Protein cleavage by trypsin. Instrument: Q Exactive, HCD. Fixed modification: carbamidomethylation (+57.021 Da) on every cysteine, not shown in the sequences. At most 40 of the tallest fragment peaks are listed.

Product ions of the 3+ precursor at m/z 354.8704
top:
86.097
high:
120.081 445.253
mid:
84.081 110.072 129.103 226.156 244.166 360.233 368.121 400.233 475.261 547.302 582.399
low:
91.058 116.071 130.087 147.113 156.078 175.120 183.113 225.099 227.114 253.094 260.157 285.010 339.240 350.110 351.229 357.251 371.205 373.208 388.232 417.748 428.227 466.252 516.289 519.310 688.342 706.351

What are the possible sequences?
LDDHPKLPK - 0.99

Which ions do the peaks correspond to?
- 84.081: immonium K-NH3
- 86.097: immonium L/I
- 110.072: immonium H
- 129.103: y1-H2O
- 130.087: y1-NH3
- 147.113: y1
- 225.099: internal DH-CO
- 226.156: y2-H2O
- 244.166: y2
- 253.094: internal DH
- 339.240: y3-H2O
- 357.251: y3
- 360.233: y6++
- 368.121: internal DDH
- 417.748: y7++
- 466.252: y8-H2O++
- 475.261: y8++
- 582.399: y5
- 688.342: b6-H2O
- 706.351: b6

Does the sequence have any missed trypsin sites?
1, after K6.

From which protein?
2,3-bisphosphoglycerate-independent phosphoglycerate mutase 1 (PGM1, O04499, Arabidopsis thaliana), residues 9 to 17.

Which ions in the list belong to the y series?
y1, y2, y3, y5, y6, y7 and y8.

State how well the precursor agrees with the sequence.
The m/z should be 354.8696 in theory, so the error is +2.3 ppm.